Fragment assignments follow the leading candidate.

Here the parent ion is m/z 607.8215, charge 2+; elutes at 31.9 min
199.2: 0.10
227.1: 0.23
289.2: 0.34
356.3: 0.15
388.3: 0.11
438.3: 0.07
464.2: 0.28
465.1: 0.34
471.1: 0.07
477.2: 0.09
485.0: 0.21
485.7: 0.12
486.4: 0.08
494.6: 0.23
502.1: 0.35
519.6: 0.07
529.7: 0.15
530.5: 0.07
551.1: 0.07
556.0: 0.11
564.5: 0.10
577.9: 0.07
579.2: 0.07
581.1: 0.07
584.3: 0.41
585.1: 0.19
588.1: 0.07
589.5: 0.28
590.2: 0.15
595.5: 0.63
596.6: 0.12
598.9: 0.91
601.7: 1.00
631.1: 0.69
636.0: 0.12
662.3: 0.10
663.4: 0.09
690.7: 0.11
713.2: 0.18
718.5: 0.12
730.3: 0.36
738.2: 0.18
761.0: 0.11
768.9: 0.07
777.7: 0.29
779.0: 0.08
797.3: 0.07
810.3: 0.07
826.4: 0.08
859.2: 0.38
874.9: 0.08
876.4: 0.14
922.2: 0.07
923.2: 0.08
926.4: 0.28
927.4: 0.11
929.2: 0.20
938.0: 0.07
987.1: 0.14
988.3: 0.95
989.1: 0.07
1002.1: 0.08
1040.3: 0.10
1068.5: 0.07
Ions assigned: y2 +NR at 289.2; y3 +V at 388.3; y4 +N at 502.1; y5 +E at 631.1; y6 +V at 730.3; y7 +E at 859.2; y8 +E at 988.3; y8^2+ at 494.6; y9^2+ +L at 551.1; b2 +IL at 227.1; b3 +E at 356.3; b5 +EV at 584.3; b6 +E at 713.2; b8 +NV at 926.4; b9 +N at 1040.3; b7-17 at 810.3; a2 at 199.2; b4 or y4-17 at 485.0; precursor-18^2+ at 598.9; b5 M+1 at 585.1; b8 M+1 at 927.4
Peptide: ILEEVENVNR
Probability correct: 99%
Precursor mass error: -1.5 ppm
Bonds covered: 9 of 9
Precursor neutral mass: 1213.628 Da

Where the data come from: The digesting enzyme was trypsin. Acquisition: CID on Orbitrap Fusion Lumos. Expect fragment mass errors of up to 0.5 m/z.